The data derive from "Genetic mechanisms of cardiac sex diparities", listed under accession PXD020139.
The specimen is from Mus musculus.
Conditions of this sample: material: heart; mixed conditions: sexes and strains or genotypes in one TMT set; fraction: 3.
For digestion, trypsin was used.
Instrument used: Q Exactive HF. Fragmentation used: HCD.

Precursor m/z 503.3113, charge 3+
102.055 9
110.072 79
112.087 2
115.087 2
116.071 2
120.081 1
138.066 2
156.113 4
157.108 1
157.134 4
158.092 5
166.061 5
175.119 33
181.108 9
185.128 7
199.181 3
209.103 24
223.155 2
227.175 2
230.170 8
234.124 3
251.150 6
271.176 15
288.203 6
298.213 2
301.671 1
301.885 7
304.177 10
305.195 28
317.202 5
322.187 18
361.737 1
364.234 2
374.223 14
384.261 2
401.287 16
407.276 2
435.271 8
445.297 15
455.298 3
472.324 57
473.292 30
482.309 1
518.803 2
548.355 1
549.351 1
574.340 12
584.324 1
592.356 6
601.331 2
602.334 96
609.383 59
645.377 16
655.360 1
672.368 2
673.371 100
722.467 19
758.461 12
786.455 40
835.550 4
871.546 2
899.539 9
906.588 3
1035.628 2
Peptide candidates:
1) [TMT6plex]-SGVEALIHAILR	99%
Elemental formula: C65[13C]4H119N18[15N]O18
Precursor error: +2.4 ppm
Intensity explained: 95%
Cleavages seen: 11 of 11
From protein: Junction plakoglobin (Jup, Q02257)
Protein positions: 433-444
Precursor neutral mass: 1506.912 Da
Specificity: one end was not made by the enzyme
Order not shown by the fragments: none
Ions assigned: 102.06: immonium E | 110.07: immonium H | 112.09: immonium R-NH3 | 157.11: y1-H2O | 157.13: internal-AL-CO | 158.09: y1-NH3 | 175.12: y1 | 181.11: internal-HA-CO | 185.13: internal-AL | 199.18: internal-LI-CO | 209.10: internal-HA | 223.16: internal-IH-CO | 227.18: internal-LI | 230.17: tag ion | 251.15: internal-IH | 271.18: y2-NH3 | 288.20: y2 | 298.21: internal-ALI | 305.20: y5(2+) | 317.20: b1 | 322.19: internal-IHA | 361.74: y6(2+) | 364.23: internal-LIH | 374.22: b2 | 384.26: y3-NH3 | 401.29: y3 | 435.27: internal-ALIH | 445.30: a3 | 455.30: y4-NH3 | 472.32: y4 | 473.29: b3 | 518.80: b8(2+) | 574.34: a4 | 584.32: b4-H2O | 592.36: y5-NH3 | 602.33: b4 | 609.38: y5 | 645.38: a5 | 655.36: b5-H2O | 673.37: b5 | 722.47: y6 | 758.46: a6 | 786.46: b6 | 835.55: y7 | 871.55: a7 | 899.54: b7 | 906.59: y8 | 1035.63: y9